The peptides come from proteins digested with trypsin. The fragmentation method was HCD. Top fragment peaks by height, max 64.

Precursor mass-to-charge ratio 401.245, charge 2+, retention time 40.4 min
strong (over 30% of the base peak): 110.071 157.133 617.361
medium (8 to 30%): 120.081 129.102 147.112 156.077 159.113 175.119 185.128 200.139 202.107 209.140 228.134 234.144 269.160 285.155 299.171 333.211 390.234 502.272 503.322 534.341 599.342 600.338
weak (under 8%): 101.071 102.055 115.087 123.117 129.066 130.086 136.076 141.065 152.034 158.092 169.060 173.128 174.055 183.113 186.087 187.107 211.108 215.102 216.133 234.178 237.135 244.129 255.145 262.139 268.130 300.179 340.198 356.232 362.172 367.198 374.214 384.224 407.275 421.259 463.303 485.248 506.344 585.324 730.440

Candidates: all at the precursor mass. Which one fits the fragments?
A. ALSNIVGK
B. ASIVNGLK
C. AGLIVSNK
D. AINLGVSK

(D)
Matching b and y ions: 4 for A, 3 for B, 3 for C and 9 for D.

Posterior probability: 0.99
Fragment ions: a2 at 157.133; y6 at 617.361; y1-H2O at 129.102; y2 at 234.144; int NLG at 285.155; y4 at 390.234; int IN at 228.134; b2 at 185.128; y5 at 503.322; y6-NH3 at 600.338; y1 at 147.112; int IN-CO at 200.139; y3 at 333.211; b3 at 299.171; y1-NH3 at 130.086; int NLGV at 384.224; y4-NH3(2+) at 187.107; y6-H2O(2+) at 300.179; y2-H2O at 216.133; y7 at 730.440; int GVS at 244.129